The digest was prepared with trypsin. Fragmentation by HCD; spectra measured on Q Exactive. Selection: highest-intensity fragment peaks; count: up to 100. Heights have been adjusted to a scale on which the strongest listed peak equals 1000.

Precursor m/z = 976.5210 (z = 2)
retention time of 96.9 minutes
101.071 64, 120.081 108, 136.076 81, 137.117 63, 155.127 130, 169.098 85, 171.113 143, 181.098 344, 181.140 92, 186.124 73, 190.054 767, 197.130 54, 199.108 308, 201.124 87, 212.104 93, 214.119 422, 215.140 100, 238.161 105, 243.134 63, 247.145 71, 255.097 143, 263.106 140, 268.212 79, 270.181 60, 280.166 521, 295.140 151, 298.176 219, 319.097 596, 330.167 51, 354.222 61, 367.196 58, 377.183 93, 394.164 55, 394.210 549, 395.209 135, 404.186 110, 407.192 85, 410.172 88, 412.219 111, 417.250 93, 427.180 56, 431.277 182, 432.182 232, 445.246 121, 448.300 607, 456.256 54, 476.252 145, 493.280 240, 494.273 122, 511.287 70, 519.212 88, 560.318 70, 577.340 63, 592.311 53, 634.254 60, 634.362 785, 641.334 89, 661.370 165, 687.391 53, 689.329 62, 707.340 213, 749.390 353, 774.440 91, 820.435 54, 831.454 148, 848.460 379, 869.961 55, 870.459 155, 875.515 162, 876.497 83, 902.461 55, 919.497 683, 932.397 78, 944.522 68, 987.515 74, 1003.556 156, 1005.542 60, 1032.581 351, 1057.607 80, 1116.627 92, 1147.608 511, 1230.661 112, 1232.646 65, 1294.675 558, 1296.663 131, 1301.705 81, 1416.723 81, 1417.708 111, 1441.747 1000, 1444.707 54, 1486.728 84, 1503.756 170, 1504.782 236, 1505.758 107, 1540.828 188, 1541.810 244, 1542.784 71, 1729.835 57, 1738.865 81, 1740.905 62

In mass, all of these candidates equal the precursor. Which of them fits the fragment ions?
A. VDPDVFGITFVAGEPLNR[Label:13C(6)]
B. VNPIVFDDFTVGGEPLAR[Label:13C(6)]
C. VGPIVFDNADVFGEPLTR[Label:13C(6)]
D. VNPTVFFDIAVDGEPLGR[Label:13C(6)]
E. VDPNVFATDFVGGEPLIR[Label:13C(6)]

The answer is D. b and y ions matched to peaks: 3 for A, 3 for B, 2 for C, 17 for D and 1 for E.

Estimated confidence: secure, 99%
Ions assigned: 181.140 [y1]; 238.161 [y2]; 448.300 [y4]; 577.340 [y5]; 634.362 [y6]; 749.390 [y7]; 848.460 [y8]; 919.497 [y9]; 1032.581 [y10]; 1147.608 [y11]; 1294.675 [y12]; 1441.747 [y13]; 1540.828 [y14]; 869.961 [y16++]; 214.119 [b2]; 412.219 [b4]; 511.287 [b5]; 560.318 [y5-NH3]; 902.461 [y9-NH3]; 394.210 [b4-H2O]; 493.280 [b5-H2O]; 641.334 [b6-NH3]; 1486.728 [b14-H2O]; 186.124 [a2]; 171.113 [AV internal]; 181.098 [PT-H2O internal]; 199.108 [PT internal]; 201.124 [TV internal]; 212.104 [NP internal]; 247.145 [VF internal]; 280.166 [PTV-H2O internal]; 298.176 [PTV internal]; 410.172 [FFD internal]; 445.246 [PTVF internal]; 592.311 [PTVFF internal]; 707.340 [PTVFFD internal]; 120.081 [immonium F]